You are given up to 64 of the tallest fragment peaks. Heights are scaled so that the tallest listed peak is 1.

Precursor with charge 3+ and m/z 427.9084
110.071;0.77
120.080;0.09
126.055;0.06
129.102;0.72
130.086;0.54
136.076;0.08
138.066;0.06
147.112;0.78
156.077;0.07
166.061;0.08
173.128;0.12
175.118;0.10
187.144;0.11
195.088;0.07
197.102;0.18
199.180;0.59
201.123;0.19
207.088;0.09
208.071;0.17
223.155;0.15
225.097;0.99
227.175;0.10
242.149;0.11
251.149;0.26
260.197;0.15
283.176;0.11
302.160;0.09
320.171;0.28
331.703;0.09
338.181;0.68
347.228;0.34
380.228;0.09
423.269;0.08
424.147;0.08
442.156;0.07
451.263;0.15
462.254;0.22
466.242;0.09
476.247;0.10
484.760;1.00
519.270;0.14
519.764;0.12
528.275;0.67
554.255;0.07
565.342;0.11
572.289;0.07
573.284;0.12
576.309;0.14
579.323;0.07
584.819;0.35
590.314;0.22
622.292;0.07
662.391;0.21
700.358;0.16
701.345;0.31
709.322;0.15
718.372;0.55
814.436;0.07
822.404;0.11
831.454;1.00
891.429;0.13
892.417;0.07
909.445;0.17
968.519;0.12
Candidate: ILSHLQQDSLK (confidence 99%)
Modifications: none; Chemical formula: C56H96N16O18; Source protein: Probable ATP-dependent RNA helicase DDX56 (DDX56, Q9NY93); Residues: 145-155; Taxon: Homo sapiens
Annotation:
y1	147.112
y2	260.197
y3	347.228
y4	462.254
y5	590.314
y6	718.372
y7	831.454
y8	968.519
y8^2	484.760
y9^2	528.275
y10^2	584.819
b2	227.175
b4	451.263
y1-H2O	129.102
y1-NH3	130.086
y5-NH3	573.284
y6-H2O	700.358
y6-NH3	701.345
y7-NH3	814.436
y8-NH3^2	476.247
y9-H2O^2	519.270
y9-NH3^2	519.764
y10-NH3^2	576.309
a2	199.180
a4	423.269
int(LS-CO)	173.128
int(SH-CO)	197.102
int(LS)	201.123
int(SH-H2O)	207.088
int(HL-CO)	223.155
int(SH)	225.097
int(LQ)	242.149
int(HL)	251.149
int(LSH-H2O)	320.171
int(LSH)	338.181
int(SHLQ)	466.242
imm. H	110.071

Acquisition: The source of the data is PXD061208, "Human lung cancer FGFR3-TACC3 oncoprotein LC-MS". The sample was sourced from Homo sapiens. Sample details: strain: A549; material: cell lysate immunoprecipitate; genotype: FGFR3 overexpression; extract: anti-FLAG immunoprecipitation. The peptides come from proteins digested with trypsin. Data were collected with HCD fragmentation on Orbitrap Exploris 480.